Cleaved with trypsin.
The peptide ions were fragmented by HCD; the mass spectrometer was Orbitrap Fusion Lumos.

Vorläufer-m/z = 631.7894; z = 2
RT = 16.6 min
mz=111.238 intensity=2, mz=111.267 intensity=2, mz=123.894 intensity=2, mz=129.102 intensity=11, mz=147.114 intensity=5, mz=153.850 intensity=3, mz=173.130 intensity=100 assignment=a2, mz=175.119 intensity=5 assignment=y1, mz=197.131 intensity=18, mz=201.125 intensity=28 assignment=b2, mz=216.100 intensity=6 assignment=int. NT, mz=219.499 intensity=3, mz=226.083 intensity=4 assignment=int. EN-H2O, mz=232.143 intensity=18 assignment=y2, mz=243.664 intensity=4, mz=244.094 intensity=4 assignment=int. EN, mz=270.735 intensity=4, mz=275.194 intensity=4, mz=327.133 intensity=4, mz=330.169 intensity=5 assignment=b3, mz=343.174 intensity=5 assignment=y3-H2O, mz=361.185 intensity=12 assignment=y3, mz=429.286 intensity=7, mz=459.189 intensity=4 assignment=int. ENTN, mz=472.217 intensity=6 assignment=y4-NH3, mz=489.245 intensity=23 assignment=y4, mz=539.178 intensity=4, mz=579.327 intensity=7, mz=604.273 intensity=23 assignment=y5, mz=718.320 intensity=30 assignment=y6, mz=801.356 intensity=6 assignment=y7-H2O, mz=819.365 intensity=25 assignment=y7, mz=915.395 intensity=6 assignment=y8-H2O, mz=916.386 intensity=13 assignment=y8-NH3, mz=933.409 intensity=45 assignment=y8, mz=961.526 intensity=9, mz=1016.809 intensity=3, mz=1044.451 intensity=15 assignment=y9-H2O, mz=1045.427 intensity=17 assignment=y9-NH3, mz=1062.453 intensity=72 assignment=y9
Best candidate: SIENTNDQEGR - 99%
Molecular formula: C48H79N17O23; Precursor mass error: +8.5 ppm; Cleavages seen: 9 of 10; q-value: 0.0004; Neutral mass: 1261.564 Da